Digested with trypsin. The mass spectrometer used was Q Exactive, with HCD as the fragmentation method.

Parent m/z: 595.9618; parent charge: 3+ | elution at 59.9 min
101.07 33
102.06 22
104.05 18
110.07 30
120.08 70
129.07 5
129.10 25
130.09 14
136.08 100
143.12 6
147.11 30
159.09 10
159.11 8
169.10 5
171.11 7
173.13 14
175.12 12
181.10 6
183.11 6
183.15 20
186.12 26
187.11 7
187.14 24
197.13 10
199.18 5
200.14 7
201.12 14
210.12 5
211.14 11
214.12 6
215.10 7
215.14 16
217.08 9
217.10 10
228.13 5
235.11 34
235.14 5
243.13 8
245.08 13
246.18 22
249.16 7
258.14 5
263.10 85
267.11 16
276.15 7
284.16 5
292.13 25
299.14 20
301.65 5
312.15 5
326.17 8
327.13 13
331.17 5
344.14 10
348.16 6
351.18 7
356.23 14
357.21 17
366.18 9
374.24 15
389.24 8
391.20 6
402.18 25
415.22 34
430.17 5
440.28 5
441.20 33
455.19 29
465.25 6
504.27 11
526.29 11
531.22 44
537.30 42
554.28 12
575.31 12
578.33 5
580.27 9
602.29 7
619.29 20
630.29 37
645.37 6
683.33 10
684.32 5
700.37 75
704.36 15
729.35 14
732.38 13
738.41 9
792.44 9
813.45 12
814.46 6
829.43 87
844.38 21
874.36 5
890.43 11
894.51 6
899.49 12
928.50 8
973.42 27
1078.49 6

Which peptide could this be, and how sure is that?
- TYHEVVDEIYYQVK - very high, 99%

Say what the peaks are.
  101.07 imm. Q
  102.06 imm. E
  110.07 imm. H
  129.10 y1-18
  130.09 y1-17
  136.08 imm. Y
  147.11 y1
  246.18 y2
  344.14 int. VDE
  348.16 int. HEV-18
  356.23 y3-18
  357.21 y3-17
  366.18 int. HEV
  374.24 y3
  391.20 int. YQV
  402.18 b3
  430.17 int. YHE
  455.19 int. YYQ
  465.25 int. HEVV
  531.22 b4
  537.30 y4
  602.29 a5
  630.29 b5
  700.37 y5
  729.35 b6
  813.45 y6
  844.38 b7
  973.42 b8

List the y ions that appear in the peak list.
y1, y2, y3, y4, y5 and y6.

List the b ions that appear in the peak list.
b3, b4, b5, b6, b7 and b8.

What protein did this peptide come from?
Pre-mRNA-splicing factor 38 (CG1622, Q8MR43), residues 58 to 71; number of other genes with the same peptide: 1.